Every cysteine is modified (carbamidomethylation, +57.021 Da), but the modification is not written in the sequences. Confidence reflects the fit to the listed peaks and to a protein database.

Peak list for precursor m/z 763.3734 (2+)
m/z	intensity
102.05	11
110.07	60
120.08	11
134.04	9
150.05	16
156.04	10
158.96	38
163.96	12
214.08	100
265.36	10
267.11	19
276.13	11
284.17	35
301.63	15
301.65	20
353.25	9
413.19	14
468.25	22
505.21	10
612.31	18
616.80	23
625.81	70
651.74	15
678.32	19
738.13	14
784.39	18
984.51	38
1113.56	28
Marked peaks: 284.17 is y2 +HK; 468.25 is y4 +PS; 612.31 is y6 +GS; 784.39 is y8 +TA; 984.51 is y10 +SI; 1113.56 is y11 +E; 625.81 is y12++ +H; 276.13 is b2 +FQ; 413.19 is b3 +H; 616.80 is y12-H2O++; 267.11 is internal HE; 102.05 is immonium E; 110.07 is immonium H; 120.08 is immonium F
Top candidate: FQHESITAGSPSHK, 0.99
Modified residues: none
Chemical formula: C66H100N20O22
Calculated mass: 1524.7321 Da
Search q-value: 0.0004
Order taken from the database: F1-Q2, S5-I6, T7-A8, G9-S10, P11-S12, H13-K14

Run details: This sample is of Xenopus laevis origin. Conditions of this sample: material: calvaria bone (frontoparietal); time: stage NF60 (metamorphic tadpole). The proteins underwent trypsin digestion. Source instrument: Q Exactive HF-X. Fragment peaks have been charge-reduced to 1+ wherever their charge could be determined.